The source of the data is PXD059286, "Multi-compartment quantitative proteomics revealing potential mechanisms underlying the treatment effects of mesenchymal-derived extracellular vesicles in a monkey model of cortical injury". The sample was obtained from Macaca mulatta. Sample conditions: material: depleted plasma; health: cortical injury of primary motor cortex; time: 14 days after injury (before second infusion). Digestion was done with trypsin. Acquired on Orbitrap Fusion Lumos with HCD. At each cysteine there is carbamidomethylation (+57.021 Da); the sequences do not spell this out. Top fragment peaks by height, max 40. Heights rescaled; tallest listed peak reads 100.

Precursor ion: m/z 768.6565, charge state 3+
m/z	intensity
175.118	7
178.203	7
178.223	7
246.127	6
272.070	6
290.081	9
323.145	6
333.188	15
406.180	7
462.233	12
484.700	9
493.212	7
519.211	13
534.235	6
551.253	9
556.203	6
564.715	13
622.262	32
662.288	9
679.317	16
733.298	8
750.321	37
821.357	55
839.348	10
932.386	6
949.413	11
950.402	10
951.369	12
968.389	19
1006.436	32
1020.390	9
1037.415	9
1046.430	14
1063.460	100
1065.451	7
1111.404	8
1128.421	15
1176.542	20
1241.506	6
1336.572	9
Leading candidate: QGHVEQCECLGGQAQCEGTR
Probability: 99%
Mods: only the fixed ones; Chemical formula: C88H142N32O35S3; Calculated monoisotopic mass: 2302.9477 Da; Mass error: -0.0 ppm; Share of listed intensity explained: 85%; Cleavages seen: 15 of 19; Neutral mass: 2302.948 Da; Order not fixed by the main ion series: Q1-H3, V4-E5, G18-T19
Fragment ions:
1063.460  y10
821.357  y7
750.321  y6
1006.436  y9
622.262  y5
1176.542  y11
968.389  b8
679.317  b6
333.188  y3
1128.421  b9
1046.430  y10-NH3
564.715  b9^2
951.369  b8-NH3
462.233  y4
949.413  y8
839.348  b7
662.288  b6-NH3
290.081  int. CE
484.700  b8^2
551.253  b5
1336.572  y12
1111.404  b9-NH3
175.118  y1
534.235  b5-NH3
272.070  int. CE-H2O
932.386  y8-NH3
323.145  b3
1241.506  b10
556.203  b9-NH3^2